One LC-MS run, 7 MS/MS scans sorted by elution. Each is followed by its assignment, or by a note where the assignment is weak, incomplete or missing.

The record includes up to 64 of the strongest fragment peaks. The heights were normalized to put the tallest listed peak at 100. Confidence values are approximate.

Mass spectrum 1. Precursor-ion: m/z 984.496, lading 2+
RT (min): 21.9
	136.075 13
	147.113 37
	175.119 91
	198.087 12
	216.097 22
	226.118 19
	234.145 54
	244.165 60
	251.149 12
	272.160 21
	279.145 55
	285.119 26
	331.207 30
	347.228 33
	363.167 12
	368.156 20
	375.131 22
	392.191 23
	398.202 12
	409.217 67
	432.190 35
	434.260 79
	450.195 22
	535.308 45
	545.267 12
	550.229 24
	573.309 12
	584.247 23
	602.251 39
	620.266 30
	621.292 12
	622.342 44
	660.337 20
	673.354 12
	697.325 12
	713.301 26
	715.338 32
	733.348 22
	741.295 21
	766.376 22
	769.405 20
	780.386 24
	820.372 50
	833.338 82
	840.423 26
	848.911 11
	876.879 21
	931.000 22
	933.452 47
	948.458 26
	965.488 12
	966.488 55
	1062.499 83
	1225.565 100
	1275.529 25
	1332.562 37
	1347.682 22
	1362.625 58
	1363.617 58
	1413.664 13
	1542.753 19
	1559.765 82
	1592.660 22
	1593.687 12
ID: (+57.02)-TLHPDLGTDKDKEQWK
Confidence: very low
Could also be: none
Peaks accounted for: 147.11 [y1] | 244.17 [a2] | 272.16 [b2] | 409.22 [b3] | 621.29 [b5] | 780.39 [y13(2+)] | 848.91 [y14(2+)] | 1347.68 [y11] | 1542.75 [y13-NH3] | 1559.77 [y13]

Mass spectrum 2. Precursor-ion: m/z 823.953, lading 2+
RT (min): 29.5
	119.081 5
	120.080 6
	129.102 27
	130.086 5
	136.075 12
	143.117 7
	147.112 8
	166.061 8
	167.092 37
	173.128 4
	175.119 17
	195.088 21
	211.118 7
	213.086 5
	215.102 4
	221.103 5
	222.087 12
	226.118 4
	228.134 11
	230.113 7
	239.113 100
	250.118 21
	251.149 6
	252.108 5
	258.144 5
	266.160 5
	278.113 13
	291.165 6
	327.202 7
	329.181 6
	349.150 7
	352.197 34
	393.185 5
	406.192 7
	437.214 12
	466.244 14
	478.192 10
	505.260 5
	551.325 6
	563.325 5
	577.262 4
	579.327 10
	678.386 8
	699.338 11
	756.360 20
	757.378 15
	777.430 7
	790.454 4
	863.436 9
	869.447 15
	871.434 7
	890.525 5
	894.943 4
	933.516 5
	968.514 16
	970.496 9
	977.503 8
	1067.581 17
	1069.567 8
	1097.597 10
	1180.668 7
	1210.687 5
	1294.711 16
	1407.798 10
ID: (+57.02)-ELHINLIPNKQDR
Confidence: very low
Could also be: ELH(+57.02)INLIPNKQDR (very low)
Peaks accounted for, taking the likeliest candidate: 175.12 [y1] | 437.21 [b3] | 777.43 [b6] | 890.53 [b7] | 1097.60 [y9] | 1210.69 [y10]

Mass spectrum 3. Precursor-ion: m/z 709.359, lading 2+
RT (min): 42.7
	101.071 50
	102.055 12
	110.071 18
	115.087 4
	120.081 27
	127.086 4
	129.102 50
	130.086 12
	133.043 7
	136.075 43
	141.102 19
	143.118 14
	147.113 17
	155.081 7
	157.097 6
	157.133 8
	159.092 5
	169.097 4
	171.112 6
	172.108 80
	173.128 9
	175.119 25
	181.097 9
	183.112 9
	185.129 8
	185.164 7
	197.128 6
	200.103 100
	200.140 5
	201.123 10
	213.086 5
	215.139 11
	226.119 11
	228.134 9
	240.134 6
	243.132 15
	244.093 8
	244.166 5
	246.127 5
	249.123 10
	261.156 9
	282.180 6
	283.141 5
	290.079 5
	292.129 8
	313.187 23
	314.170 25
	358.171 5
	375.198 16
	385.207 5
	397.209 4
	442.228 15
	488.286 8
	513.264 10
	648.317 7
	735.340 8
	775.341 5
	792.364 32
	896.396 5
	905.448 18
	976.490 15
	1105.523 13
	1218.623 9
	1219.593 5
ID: (+57.02)-AALEALGSC(+57.02)LNNK
Confidence: medium
Could also be: none
Peaks accounted for: 101.07 [a1] | 102.06 [E immonium] | 129.10 [y1-H2O] | 130.09 [y1-NH3] | 133.04 [C(cam) immonium] | 143.12 [int. LG-CO] | 147.11 [y1] | 157.13 [int. AL-CO] | 171.11 [int. LG] | 172.11 [a2] | 185.13 [int. AL] | 200.10 [b2] | 200.14 [int. LN-CO] | 215.14 [int. LE-CO] | 228.13 [int. LN] | 243.13 [int. LE] | 261.16 [y2] | 313.19 [b3] | 314.17 [int. ALE] | 358.17 [y3-NH3] | 375.20 [y3] | 385.21 [int. ALEA] | 442.23 [b4] | 488.29 [y4] | 513.26 [b5] | 648.32 [y5] | 735.34 [y6] | 775.34 [y7-NH3] | 792.36 [y7] | 905.45 [y8] | 976.49 [y9] | 1105.52 [y10] | 1218.62 [y11]

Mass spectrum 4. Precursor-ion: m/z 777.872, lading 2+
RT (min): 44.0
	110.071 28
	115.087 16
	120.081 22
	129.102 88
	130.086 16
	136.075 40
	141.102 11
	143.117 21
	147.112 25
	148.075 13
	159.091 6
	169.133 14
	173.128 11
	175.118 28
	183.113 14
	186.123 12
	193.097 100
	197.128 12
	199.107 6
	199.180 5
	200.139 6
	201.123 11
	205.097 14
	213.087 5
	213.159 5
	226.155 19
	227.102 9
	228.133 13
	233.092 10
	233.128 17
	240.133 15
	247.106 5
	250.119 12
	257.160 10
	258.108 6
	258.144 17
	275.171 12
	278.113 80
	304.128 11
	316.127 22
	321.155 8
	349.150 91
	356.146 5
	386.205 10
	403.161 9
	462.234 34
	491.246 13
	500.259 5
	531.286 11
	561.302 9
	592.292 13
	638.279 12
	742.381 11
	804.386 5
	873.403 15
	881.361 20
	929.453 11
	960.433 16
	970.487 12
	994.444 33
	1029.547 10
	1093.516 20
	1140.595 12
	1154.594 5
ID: (+57.02)-YGALVIC(+57.02)ETSEQK
Confidence: medium
Could also be: none
Peaks accounted for: 129.10 [y1-H2O] | 130.09 [y1-NH3] | 136.08 [Y immonium] | 147.11 [y1] | 193.10 [a1] | 213.16 [int. LV] | 250.12 [a2] | 257.16 [y2-H2O] | 258.11 [int. EQ] | 258.14 [y2-NH3] | 275.17 [y2] | 278.11 [b2] | 321.16 [a3] | 349.15 [b3] | 386.21 [y3-H2O] | 403.16 [int. IC(+57.02)E] | 462.23 [b4] | 491.25 [y4] | 561.30 [b5] | 592.29 [y5] | 881.36 [y7] | 994.44 [y8] | 1093.52 [y9]

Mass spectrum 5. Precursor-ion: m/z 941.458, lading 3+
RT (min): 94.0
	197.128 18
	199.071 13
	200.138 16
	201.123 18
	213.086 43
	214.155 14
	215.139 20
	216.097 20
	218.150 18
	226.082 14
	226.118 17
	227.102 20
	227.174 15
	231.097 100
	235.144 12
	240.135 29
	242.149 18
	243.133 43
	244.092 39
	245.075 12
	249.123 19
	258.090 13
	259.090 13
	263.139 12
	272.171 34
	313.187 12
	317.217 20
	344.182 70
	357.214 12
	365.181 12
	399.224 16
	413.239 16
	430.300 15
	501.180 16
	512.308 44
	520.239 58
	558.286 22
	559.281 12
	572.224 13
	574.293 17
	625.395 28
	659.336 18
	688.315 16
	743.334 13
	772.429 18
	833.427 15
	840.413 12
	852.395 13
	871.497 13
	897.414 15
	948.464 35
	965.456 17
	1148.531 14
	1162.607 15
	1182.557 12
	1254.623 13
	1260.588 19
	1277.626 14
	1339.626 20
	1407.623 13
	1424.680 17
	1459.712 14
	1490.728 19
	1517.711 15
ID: EIVDM(+15.99)KNTAVTTIQTSDQEFDYKK as its M+2 isotope
Confidence: very low
Could also be: LHHPAQGSAAGTPYPSSASLRGC(+57.02)RESK (very low)
Peaks accounted for, taking the likeliest candidate: 215.14 [a2] | 243.13 [b2] | 559.28 [b10(2+)] | 852.40 [y14(2+)] | 1182.56 [y20(2+)] | 1260.59 [y10]

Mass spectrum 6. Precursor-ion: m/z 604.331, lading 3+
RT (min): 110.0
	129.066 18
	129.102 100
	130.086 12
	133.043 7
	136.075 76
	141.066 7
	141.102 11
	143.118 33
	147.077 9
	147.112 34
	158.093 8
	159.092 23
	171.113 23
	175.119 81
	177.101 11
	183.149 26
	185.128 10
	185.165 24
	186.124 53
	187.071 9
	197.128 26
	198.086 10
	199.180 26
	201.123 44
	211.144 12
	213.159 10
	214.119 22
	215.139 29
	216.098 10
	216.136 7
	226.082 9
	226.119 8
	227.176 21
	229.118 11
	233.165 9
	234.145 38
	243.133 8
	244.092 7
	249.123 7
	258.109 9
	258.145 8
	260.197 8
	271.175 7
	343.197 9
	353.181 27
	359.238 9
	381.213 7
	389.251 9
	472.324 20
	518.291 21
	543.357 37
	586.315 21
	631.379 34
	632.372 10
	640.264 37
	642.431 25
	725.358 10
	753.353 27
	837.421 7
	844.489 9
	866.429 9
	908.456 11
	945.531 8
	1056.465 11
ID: QRDEQ(-17.03)LLTNVLETLR
Confidence: low
Could also be: Q(-17.03)RDEQLLTNVLETLR (very low)
Peaks accounted for, taking the likeliest candidate: 158.09 [y1-NH3] | 175.12 [y1] | 186.12 [y3-H2O(2+)] | 271.18 [y2-NH3] | 389.25 [y3] | 518.29 [y4] | 631.38 [y5] | 640.26 [b5] | 725.36 [a6] | 753.35 [b6] | 844.49 [y7] | 866.43 [b7] | 945.53 [y8]

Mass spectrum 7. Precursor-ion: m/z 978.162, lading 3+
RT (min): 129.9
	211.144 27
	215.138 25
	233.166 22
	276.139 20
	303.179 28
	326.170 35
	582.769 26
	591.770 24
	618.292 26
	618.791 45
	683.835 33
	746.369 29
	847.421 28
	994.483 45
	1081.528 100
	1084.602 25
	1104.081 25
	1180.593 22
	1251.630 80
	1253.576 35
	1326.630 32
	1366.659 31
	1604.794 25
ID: C(+57.02)LELKPDN(-17.03)QTALMALAVSFTNESLQR
Confidence: very low
Could also be: C(+57.02)LELKPDNQ(-17.03)TALMALAVSFTNESLQR (very low)
Peaks accounted for, taking the likeliest candidate: 303.18 [y2] | 582.77 [b10-H2O(2+)] | 591.77 [b10(2+)] | 618.29 [b11-H2O(2+)] | 618.79 [b11-NH3(2+)] | 683.84 [b12(2+)] | 746.37 [y6] | 847.42 [y7] | 994.48 [y8] | 1081.53 [y9] | 1180.59 [y10] | 1251.63 [y11] | 1253.58 [b11] | 1366.66 [b12]

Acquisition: The sample originates from Homo sapiens. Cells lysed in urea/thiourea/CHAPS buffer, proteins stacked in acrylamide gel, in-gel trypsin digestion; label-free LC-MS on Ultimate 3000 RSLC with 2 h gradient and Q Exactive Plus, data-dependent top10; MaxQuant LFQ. Recorded for this sample: strain: UM-UC-3; material: cultured cells; genotype: HDAC5 overexpression (lentiviral); health: urothelial carcinoma; medium: DMEM GlutaMAX with 10% fetal calf serum. Digestion: trypsin. These are HCD spectra.